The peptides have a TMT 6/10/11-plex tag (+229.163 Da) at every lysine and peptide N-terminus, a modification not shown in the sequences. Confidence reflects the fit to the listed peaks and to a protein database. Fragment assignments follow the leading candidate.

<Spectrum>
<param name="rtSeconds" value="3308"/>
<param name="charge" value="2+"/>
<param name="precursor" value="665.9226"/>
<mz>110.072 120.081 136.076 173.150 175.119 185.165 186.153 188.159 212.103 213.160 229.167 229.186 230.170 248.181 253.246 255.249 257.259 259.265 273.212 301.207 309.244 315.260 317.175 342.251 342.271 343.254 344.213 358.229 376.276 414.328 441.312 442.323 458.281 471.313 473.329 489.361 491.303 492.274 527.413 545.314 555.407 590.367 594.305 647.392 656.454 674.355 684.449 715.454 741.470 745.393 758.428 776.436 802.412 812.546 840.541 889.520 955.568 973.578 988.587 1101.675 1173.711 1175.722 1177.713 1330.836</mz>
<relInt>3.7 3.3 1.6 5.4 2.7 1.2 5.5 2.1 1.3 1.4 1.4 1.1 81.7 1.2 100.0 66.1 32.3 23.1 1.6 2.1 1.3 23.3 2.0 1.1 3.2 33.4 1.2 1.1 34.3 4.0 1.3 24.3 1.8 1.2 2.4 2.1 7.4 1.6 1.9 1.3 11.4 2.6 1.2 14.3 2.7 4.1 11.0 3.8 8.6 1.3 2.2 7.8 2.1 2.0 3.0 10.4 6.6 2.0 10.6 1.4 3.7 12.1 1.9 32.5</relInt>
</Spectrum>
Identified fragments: y1 376.276, y2 491.303, y3 590.367, y4 647.392, y5 776.436, y6 889.520, y7 988.587, b1 343.254, b2 442.323, b3 555.407, b4 684.449, b5 741.470, b6 840.541, b7 955.568, y5-H2O 758.428, a1 315.260, a2 414.328, a3 527.413, a4 656.454, a6 812.546, precursor 1330.836, cleaved tag 230.170
Likeliest peptide: IVLEGVDK 0.99
Modifications: only the fixed ones; Molecular formula: C55[13C]8H109N11[15N]2O17; Theoretical neutral mass: 1329.8273 Da; Precursor mass error: +2.5 ppm; Explained intensity: 52%; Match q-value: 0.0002

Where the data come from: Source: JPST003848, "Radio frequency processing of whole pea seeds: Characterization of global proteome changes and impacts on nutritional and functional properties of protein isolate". The sample was sourced from Lathyrus oleraceus subsp. oleraceus. Recorded for this sample: material: seed protein isolate. Digestion was done with trypsin. MS/MS acquired on Q Exactive.